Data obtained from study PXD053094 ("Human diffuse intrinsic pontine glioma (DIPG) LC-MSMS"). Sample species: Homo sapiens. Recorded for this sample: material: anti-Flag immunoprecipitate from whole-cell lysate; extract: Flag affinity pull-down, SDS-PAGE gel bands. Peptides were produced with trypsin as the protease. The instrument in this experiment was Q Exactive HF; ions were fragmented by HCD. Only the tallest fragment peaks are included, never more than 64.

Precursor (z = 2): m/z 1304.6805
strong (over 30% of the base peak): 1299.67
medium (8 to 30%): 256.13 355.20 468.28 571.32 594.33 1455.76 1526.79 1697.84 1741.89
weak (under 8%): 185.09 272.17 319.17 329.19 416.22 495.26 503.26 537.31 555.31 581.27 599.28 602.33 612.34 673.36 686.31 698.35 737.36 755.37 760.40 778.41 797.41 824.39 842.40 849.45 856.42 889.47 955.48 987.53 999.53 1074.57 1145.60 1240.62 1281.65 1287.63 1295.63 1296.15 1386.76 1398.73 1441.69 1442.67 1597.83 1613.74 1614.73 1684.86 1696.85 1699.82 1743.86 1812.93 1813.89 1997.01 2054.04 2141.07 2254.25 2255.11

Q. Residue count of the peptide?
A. Its length is 31 residues.

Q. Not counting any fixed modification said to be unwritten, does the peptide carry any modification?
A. Yes, it is modified: acetylation on the N-terminus.

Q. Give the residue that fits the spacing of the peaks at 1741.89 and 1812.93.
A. Measured gap 71.04 versus residue mass 71.04: a match to alanine (A).

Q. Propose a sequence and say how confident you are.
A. (ac)-AAAVLSGPSAGSAAGVPGGTGGLSAVSSGPR
Probability correct: 0.99
Not ruled out: nothing close

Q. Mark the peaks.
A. [(185.09, "b2"), (256.13, "b3"), (272.17, "y2"), (329.19, "y3"), (355.20, "b4"), (416.22, "y4"), (468.28, "b5"), (503.26, "y5"), (537.31, "b6-H2O"), (555.31, "b6"), (594.33, "b7-H2O"), (602.33, "y6"), (612.34, "b7"), (673.36, "y7"), (760.40, "y8"), (778.41, "b9-H2O"), (849.45, "b10-H2O"), (987.53, "y11"), (1145.60, "y13"), (1281.65, "y15-H2O"), (1296.15, "prec-NH3²⁺"), (1299.67, "y15"), (1398.73, "y16"), (1455.76, "y17"), (1526.79, "y18"), (1597.83, "y19"), (1684.86, "y20"), (1741.89, "y21"), (1812.93, "y22"), (1997.01, "y24"), (2054.04, "y25"), (2141.07, "y26")]

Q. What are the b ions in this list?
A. b2, b3, b4, b5, b6 and b7.

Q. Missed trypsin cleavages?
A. None present.